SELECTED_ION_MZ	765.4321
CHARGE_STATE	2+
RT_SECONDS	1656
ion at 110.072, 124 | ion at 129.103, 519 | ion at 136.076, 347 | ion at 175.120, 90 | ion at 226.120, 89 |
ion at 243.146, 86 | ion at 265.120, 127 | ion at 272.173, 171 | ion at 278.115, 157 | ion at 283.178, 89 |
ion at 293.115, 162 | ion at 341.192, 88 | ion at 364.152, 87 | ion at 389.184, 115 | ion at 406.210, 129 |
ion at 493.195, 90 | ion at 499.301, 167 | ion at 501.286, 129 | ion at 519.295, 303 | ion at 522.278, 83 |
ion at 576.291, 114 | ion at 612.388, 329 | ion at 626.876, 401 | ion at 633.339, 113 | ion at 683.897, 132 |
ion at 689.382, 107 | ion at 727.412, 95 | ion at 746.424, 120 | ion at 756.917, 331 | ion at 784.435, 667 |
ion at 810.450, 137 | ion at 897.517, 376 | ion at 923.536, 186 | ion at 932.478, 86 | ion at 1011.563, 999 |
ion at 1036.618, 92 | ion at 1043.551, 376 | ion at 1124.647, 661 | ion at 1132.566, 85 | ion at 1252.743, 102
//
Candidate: YNKLNLGDIGGIPR
How sure: 99%
Molecular formula: C68H112N20O20
Share of listed intensity explained: 69%
Bonds covered: 11 of 13
Measured neutral mass: 1528.850 Da
Identified fragments: 136.076 -> imm(Y), 175.120 -> y1, 243.146 -> int NK, 272.173 -> y2, 278.115 -> b2, 389.184 -> b3-NH3, 406.210 -> b3, 499.301 -> y5, 501.286 -> b4-H2O, 519.295 -> b4, 612.388 -> y6, 626.876 -> y12++, 633.339 -> b5, 683.897 -> y13++, 727.412 -> y7, 746.424 -> b6, 756.917 -> parent-NH3++, 784.435 -> y8, 897.517 -> y9, 1011.563 -> y10, 1124.647 -> y11, 1252.743 -> y12

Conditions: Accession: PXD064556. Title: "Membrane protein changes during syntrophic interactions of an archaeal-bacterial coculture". The study covers Nitratidesulfovibrio vulgaris str. Hildenborough and Methanococcus maripaludis S2. The sample: material: whole cells; medium: CCMA medium, anaerobic, 37 °C; time: stationary phase. Peptides were generated by digestion with trypsin. Instrument: Orbitrap Exploris 480, HCD.